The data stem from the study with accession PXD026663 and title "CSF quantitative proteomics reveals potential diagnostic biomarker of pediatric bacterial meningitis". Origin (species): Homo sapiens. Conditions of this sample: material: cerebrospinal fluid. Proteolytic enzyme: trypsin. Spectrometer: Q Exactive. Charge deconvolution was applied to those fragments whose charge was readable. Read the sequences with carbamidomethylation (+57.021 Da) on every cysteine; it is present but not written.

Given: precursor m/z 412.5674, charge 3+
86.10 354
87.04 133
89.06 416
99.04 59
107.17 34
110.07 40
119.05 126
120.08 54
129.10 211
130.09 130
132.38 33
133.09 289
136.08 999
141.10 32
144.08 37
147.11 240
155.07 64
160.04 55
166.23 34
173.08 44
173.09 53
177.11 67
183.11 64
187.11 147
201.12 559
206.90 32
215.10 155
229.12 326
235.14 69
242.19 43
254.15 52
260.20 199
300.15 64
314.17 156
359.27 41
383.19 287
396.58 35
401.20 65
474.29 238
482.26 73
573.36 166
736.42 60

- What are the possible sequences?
  1. DLATVYVDVLK (confidence 0.99)

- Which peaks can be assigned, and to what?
  Imm-L/I	86.10
y1-H2O	129.10
y1-NH3	130.09
Imm-Y	136.08
y1	147.11
int AT	173.09
int VD-CO	187.11
a2	201.12
int VD	215.10
b2	229.12
y2-H2O	242.19
y2	260.20
b3	300.15
int VDV	314.17
y3	359.27
b4-H2O	383.19
b4	401.20
y4	474.29
b5-H2O	482.26
y5	573.36
y6	736.42